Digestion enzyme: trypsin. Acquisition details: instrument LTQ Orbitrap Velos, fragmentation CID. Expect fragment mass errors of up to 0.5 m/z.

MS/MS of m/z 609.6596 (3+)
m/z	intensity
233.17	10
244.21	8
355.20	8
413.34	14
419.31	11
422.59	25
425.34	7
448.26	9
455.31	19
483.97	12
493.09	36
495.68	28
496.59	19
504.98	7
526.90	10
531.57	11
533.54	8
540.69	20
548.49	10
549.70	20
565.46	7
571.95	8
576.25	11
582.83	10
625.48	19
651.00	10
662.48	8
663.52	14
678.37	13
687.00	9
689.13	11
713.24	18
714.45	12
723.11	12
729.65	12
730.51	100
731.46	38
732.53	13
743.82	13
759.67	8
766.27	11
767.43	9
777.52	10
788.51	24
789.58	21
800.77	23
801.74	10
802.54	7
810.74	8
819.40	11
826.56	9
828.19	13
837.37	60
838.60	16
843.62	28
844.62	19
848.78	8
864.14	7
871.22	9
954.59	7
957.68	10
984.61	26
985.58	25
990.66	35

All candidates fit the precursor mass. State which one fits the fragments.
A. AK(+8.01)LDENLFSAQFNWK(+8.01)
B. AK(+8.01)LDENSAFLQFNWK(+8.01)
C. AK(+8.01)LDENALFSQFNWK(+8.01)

B
Totals of matched b and y ions: 9 for A, 17 for B and 8 for C.

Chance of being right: 0.99
Peak annotations: b8++ or b4-NH3 at 419.31 | y6++ at 422.59 | y3 at 455.31 | b9-H2O++ at 483.97 | b9++ at 493.09 | y8++ at 531.57 | b10++ at 549.70 | b5 at 565.46 | b6-NH3 at 662.48 | b12++ at 687.00 | y5 at 730.51 | y5 iso1 at 731.46 | y13++ at 810.74 | y6-NH3 at 826.56 | b14-H2O++ at 828.19 | b14++ at 837.37 | y6 at 843.62 | y6 iso1 at 844.62 | b9 at 984.61 | y7 at 990.66